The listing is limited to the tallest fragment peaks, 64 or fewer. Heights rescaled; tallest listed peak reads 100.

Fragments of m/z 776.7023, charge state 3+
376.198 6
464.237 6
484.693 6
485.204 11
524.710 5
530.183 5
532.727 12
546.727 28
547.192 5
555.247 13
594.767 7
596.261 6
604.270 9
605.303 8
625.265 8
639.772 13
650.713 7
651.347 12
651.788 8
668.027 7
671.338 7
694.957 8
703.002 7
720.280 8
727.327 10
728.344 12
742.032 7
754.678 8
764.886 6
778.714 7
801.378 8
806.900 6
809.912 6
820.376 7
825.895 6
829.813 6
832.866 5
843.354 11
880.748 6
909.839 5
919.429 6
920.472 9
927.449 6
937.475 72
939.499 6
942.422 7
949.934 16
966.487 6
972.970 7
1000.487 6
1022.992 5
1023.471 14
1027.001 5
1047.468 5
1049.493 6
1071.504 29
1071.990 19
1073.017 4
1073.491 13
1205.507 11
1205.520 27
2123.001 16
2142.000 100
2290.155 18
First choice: SVPFADGHTDNHLPLLENNTH - 90%
Share of listed intensity explained: 33% | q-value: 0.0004 | Observed mass: 2327.085 Da | Order not fixed by the main ion series: S1-V2, F4-H12, P14-L15, L16-E17, N18-H21
Peaks accounted for: 2142.00 -> y19; 937.48 -> y8; 1071.50 -> y19²⁺; 639.77 -> b12²⁺; 485.20 -> y4; 727.33 -> y6; 801.38 -> b15²⁺; 1022.99 -> y18²⁺

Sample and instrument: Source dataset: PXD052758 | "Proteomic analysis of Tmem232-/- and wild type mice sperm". Sample species: Mus musculus. Experimental condition: material: sperm from caudal epididymis; time: 8 weeks old; multiplexed genotypes: Tmem232 knockout and wild type. The sample was digested using trypsin. Source instrument: timsTOF Pro. Charge deconvolution was applied to those fragments whose charge was readable.